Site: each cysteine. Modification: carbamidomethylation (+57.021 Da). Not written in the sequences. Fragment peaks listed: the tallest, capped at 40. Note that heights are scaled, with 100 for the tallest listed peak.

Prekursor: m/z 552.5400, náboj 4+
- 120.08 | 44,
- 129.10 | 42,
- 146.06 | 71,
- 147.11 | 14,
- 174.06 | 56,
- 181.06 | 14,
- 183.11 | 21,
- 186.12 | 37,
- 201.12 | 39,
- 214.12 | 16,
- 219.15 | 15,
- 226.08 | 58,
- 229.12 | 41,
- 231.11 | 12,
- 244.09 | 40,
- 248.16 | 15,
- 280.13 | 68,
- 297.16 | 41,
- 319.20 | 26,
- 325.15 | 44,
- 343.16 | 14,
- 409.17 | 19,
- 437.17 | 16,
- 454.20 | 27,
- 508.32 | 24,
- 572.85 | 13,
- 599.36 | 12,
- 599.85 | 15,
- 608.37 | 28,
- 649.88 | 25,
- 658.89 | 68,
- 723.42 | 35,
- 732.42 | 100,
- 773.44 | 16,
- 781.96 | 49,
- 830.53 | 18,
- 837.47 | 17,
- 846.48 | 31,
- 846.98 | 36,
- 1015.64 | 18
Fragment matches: {"147.11": "y(1) +K", "248.16": "y(2) +T", "319.20": "y(3) +A", "830.53": "y(8)", "1015.64": "y(10) +GK", "508.32": "y(10)^2", "572.85": "y(11)^2 +E", "608.37": "y(12)^2 +A", "658.89": "y(13)^2 +T", "732.42": "y(14)^2 +F", "781.96": "y(15)^2 +V", "846.48": "y(16)^2 +E", "174.06": "b(1) +(ac)-M", "129.10": "y(1)-H2O", "599.36": "y(12)-H2O^2", "599.85": "y(12)-NH3^2", "649.88": "y(13)-H2O^2", "723.42": "y(14)-H2O^2", "773.44": "y(15)-NH3^2", "837.47": "y(16)-H2O^2", "146.06": "a(1)", "186.12": "int GK", "201.12": "int VE-CO", "214.12": "int NV", "226.08": "int EN-H2O", "229.12": "int VE", "244.09": "int EN", "325.15": "int ENV-H2O", "343.16": "int ENV", "120.08": "imm(F)", "846.98": "y(16)^2 M+1"}
Shortlist:
#1 (ac)-MENVEVFTAEGKGRGLKATK (0.90)
Formula: C95H159N27O31S
Error: -4.8 ppm
From protein: Histone-lysine N-methyltransferase SMYD1 (SMYD1, Q8NB12)
Residues: 6-25
Organism: Homo sapiens
Order not fixed by the main ion series: E2-V4, G11-K12, G13-K17

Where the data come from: Biological source: Homo sapiens. Protease: trypsin. The method of fragmentation was HCD.